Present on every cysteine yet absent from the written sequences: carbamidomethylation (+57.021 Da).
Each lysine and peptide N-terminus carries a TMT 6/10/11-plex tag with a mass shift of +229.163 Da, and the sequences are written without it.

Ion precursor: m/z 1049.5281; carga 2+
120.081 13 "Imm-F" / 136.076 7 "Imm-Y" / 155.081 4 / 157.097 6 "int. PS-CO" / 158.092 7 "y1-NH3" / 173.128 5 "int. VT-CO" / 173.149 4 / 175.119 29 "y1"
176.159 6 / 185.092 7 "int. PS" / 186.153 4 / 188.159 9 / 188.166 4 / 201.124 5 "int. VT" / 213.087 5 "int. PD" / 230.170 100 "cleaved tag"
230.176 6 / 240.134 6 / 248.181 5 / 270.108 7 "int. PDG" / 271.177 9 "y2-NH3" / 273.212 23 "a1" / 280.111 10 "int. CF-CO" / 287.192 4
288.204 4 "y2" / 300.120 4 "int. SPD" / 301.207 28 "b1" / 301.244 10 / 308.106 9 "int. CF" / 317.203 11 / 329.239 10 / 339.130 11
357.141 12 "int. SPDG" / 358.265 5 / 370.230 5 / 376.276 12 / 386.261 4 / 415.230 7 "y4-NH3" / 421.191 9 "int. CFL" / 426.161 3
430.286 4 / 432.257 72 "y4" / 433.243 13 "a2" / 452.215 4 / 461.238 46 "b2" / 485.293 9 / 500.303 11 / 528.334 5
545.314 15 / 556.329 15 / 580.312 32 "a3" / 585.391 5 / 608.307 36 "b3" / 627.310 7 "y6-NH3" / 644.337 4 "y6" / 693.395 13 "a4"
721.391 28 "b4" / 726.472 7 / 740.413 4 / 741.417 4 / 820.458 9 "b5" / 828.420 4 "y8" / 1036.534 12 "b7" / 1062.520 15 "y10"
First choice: ACFLVTDYAPSPDGSIR
Posterior probability: 99%
Modified residues: only the fixed ones; Molecular formula: C90[13C]4H145N22[15N]O29S; Mass error: +0.6 ppm; Bond coverage: 11 of 16; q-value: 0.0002; Protein: Voltage-gated potassium channel KCNC3 (Kcnc3, Q01956); Protein's organism: Rattus norvegicus; Order taken from the database: T6-D7, Y8-A9, P10-S11, P12-D13, G14-S15

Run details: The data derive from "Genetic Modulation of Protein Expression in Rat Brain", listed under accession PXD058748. Origin (species): Rattus norvegicus. Sample conditions: material: whole brain. The enzyme used for digestion was trypsin. MS instrument: Orbitrap Fusion | fragmentation: HCD.